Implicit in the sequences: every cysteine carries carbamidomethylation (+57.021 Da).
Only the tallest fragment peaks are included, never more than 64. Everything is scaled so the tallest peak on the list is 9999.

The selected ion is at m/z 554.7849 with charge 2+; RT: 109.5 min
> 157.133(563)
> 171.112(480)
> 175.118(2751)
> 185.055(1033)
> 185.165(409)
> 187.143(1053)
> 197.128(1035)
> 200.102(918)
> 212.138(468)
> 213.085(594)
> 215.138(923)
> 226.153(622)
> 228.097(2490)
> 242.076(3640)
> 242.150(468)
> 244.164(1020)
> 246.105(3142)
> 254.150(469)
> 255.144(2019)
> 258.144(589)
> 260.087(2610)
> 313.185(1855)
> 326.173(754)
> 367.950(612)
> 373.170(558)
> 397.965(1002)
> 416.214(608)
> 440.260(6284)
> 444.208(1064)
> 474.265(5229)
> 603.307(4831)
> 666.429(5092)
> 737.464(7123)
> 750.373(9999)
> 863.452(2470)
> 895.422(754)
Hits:
1. SGTLFEGIER: 99%
Mods: none; Chemical formula: C48H77N13O17; Cleavages seen: 5 of 9; Protein match: Cytosine deaminase (codA, Q9I680); Residues: 73-82; Species: Pseudomonas aeruginosa
Peak assignments: 171.112: internal GI, 175.118: y1, 187.143: internal TL-28, 197.128: internal TL-18, 215.138: internal TL, 228.097: b3-18, 246.105: b3, 474.265: y4, 603.307: y5, 750.373: y6, 863.452: y7
Looks chimeric with: DSGLAIIPAPR [z=2] - 260.087: b3, 373.170: b4, 440.260: y4, 444.208: b5, 666.429: y6, 737.464: y7

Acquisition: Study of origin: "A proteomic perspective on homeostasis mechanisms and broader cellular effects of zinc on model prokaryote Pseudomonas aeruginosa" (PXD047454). Sample organism: Pseudomonas aeruginosa PAO1. The sample: material: cells; medium: M9 minimal medium; time: 16 h (mid-log phase). Digestion enzyme: trypsin. Run on Q Exactive.